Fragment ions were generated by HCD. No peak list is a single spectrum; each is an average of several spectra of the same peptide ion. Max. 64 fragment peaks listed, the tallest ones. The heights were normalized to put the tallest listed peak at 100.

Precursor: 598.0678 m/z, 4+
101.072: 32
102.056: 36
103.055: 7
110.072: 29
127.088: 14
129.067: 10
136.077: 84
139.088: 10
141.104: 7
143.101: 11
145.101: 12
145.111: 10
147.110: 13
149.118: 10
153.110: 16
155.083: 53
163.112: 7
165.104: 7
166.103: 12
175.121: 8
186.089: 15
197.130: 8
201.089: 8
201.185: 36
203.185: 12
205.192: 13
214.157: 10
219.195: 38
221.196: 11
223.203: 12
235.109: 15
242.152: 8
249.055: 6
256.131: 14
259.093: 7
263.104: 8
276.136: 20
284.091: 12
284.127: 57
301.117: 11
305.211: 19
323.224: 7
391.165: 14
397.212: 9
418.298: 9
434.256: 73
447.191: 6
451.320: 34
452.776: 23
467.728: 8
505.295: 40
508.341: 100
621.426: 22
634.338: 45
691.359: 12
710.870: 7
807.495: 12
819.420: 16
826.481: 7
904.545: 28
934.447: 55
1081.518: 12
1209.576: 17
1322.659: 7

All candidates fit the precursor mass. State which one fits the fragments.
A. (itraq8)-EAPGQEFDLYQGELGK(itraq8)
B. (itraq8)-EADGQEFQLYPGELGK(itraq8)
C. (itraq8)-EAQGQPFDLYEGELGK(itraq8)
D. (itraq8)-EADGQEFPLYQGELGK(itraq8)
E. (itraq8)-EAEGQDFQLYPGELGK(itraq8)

The answer is (itraq8)-EAEGQDFQLYPGELGK(itraq8), option E. Matched b and y ions by option: 6 for A, 12 for B, 6 for C, 8 for D and 15 for E.

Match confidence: confident, 99%
Fragment assignments:
  101.072 Imm-Q
  102.056 Imm-E
  127.088 PG-CO internal
  136.077 Imm-Y
  155.083 PG internal
  186.089 GQ internal
  201.089 AE internal
  214.157 QL-CO internal
  235.109 DF-CO internal
  242.152 QL internal
  263.104 DF internal
  276.136 FQ internal
  284.127 PGE internal
  301.117 GQD internal
  305.211 tag ion
  391.165 QDF internal
  397.212 PGEL internal
  434.256 b1
  447.191 YPGE internal
  451.320 y1
  452.776 y6++
  505.295 b2
  508.341 y2
  621.426 y3
  634.338 b3
  691.359 b4
  807.495 y5
  819.420 b5
  904.545 y6
  934.447 b6
  1081.518 b7
  1209.576 b8
  1322.659 b9